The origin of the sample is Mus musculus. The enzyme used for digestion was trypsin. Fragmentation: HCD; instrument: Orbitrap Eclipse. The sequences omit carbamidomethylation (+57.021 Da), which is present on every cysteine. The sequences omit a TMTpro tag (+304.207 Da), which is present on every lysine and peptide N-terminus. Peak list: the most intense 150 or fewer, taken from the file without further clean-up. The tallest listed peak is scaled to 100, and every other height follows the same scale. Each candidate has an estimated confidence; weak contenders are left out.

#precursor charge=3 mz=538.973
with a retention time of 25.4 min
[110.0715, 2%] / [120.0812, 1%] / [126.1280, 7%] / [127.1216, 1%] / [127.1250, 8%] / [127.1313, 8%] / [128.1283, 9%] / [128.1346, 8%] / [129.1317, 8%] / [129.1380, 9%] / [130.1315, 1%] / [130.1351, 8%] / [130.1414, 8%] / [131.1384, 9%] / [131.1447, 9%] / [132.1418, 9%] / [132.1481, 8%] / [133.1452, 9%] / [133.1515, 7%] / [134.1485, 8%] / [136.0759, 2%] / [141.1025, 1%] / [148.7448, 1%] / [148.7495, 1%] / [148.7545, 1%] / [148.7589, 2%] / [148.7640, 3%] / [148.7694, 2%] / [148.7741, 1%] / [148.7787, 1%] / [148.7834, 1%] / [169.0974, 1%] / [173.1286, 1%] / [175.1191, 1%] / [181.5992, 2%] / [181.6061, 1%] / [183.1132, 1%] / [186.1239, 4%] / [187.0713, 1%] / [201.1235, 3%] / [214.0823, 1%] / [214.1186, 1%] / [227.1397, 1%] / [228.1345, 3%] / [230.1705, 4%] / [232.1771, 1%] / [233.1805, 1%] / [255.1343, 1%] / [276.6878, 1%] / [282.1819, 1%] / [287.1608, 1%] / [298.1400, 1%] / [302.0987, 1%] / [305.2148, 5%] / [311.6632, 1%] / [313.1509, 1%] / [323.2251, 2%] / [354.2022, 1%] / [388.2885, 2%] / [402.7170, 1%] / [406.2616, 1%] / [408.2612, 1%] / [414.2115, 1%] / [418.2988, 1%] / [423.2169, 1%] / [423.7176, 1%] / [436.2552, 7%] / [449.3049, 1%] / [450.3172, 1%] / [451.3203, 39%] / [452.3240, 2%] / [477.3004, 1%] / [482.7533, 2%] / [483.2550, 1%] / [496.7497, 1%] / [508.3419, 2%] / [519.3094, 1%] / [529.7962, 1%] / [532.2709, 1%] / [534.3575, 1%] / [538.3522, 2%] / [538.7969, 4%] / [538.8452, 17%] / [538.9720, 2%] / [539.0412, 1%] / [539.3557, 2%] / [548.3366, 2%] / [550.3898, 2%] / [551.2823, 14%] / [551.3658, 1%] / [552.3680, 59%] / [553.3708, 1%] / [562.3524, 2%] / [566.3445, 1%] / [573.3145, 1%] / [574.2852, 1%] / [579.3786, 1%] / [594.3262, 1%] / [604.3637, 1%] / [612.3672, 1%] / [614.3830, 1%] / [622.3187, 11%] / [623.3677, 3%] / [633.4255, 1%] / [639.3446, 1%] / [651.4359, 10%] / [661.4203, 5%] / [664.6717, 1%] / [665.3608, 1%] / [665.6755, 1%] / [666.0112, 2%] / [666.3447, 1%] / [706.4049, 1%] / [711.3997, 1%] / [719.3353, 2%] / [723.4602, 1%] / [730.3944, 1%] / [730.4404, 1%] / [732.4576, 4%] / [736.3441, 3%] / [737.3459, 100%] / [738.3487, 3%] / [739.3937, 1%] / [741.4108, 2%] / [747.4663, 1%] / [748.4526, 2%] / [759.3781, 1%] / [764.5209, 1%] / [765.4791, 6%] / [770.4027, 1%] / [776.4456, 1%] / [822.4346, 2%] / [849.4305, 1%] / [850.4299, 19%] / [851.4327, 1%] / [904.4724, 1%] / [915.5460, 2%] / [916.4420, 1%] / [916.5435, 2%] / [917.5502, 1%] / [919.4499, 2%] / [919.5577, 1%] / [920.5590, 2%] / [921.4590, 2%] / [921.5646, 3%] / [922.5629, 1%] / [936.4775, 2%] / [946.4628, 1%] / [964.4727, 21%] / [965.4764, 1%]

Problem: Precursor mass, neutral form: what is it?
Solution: 1613.897 Da = 3 × (m/z − 1.00728).

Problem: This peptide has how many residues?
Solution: Number of residues: 9.

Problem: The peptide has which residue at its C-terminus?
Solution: That is lysine (K).

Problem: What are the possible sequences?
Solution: MDADINVTK (99%)

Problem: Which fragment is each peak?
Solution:
- b4, 737.3459
- y2, 552.3680
- y1, 451.3203
- b6, 964.4727
- b5, 850.4299
- b2, 551.2823
- b3, 622.3187
- y3, 651.4359
- tag reporter, 131.1447
- tag reporter, 133.1452
- tag reporter, 128.1283
- tag reporter, 132.1418
- tag reporter, 131.1384
- tag reporter, 129.1380
- tag reporter, 129.1317
- tag reporter, 132.1481
- tag reporter, 128.1346
- tag reporter, 134.1485
- tag reporter, 127.1250
- tag reporter, 130.1351
- tag reporter, 130.1414
- tag reporter, 127.1313
- tag reporter, 133.1515
- tag reporter, 126.1280
- b1, 436.2552
- y4, 765.4791
- tag ion, 305.2148
- int. NV-CO, 186.1239
- b4 13C, 738.3487
- int. IN, 228.1345
- int. VT, 201.1235
- y4-NH3, 748.4526
- a5, 822.4346
- a6, 936.4775
- y1 13C, 452.3240
- p+++, 538.9720
- b4-H2O, 719.3353
- y2-H2O, 534.3575
- int. DA, 187.0713
- y2 13C, 553.3708
- a1, 408.2612
- y2++, 276.6878
- b6 13C, 965.4764
- a3, 594.3262
- b5 13C, 851.4327
- b6-H2O, 946.4628
- int. NV, 214.1186
- y3-H2O, 633.4255
- int. VT-CO, 173.1286
- int. DAD, 302.0987
- tag reporter, 127.1216
- int. VT-H2O, 183.1132
- y4-H2O, 747.4663
- tag reporter, 130.1315

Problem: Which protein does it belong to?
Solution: Formin-binding protein 1 (Fnbp1, Q80TY0), residues 158 to 166.